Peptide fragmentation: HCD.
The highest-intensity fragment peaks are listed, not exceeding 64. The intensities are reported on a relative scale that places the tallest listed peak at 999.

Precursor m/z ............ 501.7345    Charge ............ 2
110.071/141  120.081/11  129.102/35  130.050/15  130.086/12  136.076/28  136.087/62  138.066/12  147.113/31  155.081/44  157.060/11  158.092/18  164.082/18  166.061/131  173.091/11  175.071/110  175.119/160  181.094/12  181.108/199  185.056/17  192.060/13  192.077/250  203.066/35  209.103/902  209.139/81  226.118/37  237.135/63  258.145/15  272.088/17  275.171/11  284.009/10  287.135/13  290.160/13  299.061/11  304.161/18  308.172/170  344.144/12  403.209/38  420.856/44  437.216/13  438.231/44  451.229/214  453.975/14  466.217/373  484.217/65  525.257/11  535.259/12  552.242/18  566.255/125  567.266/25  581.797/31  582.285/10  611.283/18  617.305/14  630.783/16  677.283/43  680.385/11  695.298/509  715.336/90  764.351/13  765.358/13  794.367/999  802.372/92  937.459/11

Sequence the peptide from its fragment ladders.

A neutral mass of 1001.454 Da follows from the precursor at m/z 501.7345 with charge 2+.

y ions in order from the C-terminus, measured from water plus a proton (19.018):
y1 175.119: +156.101 = R
y2 304.161: +129.042 = E
y3 451.229: +147.068 = F
y4 566.255: +115.026 = D
y5 695.298: +129.043 = E
y6 794.367: +99.069 = V
Taking the last y ion from MH+ leaves 208.09 = maybe A + H; order not shown

b ions: N-terminus first, starting mass one proton (1.007):
b2 209.103: +208.096 = maybe A + H; order not shown
b3 308.172: +99.069 = V
b4 437.216: +129.044 = E
b5 552.242: +115.026 = D
From the final b ion to the full peptide (MH+, water subtracted): 432.21 = an unassigned stretch

That gives {208.096}VEDFER; these steps do not settle the rest.

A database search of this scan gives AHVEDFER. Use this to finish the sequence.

AH accounts for the 208.096 gap (calc. 208.096).
Total: 1001.457 Da calculated, 1001.454 Da from the precursor.

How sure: 99%
Peak annotations: 110.071 = immonium H, 120.081 = immonium F, 158.092 = y1-17, 175.119 = y1, 181.108 = a2, 209.103 = b2, 209.139 = internal-HV-28, 237.135 = internal-HV, 287.135 = y2-17, 290.160 = b3-18, 304.161 = y2, 308.172 = b3, 344.144 = internal-VED, 437.216 = b4, 451.229 = y3, 466.217 = y7(2+), 552.242 = b5, 566.255 = y4, 677.283 = y5-18, 695.298 = y5, 794.367 = y6